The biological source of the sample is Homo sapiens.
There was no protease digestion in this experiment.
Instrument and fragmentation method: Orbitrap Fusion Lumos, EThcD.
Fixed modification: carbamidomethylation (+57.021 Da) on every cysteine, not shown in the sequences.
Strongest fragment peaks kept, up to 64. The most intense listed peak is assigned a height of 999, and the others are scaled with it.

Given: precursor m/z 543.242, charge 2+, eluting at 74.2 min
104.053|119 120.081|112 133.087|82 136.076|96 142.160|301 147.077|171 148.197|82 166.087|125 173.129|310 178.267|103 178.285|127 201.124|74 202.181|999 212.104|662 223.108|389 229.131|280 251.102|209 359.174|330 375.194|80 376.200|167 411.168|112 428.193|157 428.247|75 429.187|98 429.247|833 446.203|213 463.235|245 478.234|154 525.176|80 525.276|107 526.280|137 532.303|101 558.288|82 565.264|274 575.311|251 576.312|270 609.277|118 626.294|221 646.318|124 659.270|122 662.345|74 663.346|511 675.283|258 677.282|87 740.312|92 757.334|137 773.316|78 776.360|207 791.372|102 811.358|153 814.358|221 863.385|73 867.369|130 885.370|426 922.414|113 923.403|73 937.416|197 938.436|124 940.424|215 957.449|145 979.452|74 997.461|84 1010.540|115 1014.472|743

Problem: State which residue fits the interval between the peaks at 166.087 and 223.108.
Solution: The gap is 57.021, which matches glycine (G), residue mass 57.021.

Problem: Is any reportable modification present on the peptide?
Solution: No, none.

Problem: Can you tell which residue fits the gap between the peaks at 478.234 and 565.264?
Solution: The residue mass of serine (S) is 87.032, which matches the gap of 87.030.

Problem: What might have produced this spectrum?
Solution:
1. ETVMSEVSGF, secure

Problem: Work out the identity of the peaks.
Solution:
- 104.05: M immonium
- 120.08: F immonium
- 147.08: c1
- 166.09: y1
- 223.11: y2
- 478.23: c4
- 565.26: c5
- 659.27: b6-H2O
- 677.28: b6
- 740.31: z7
- 863.39: b8
- 938.44: y9-H2O
- 940.42: z9

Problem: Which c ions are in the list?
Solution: c1, c4 and c5.

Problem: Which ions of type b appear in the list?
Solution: b6 and b8.

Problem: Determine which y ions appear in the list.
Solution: y1 and y2.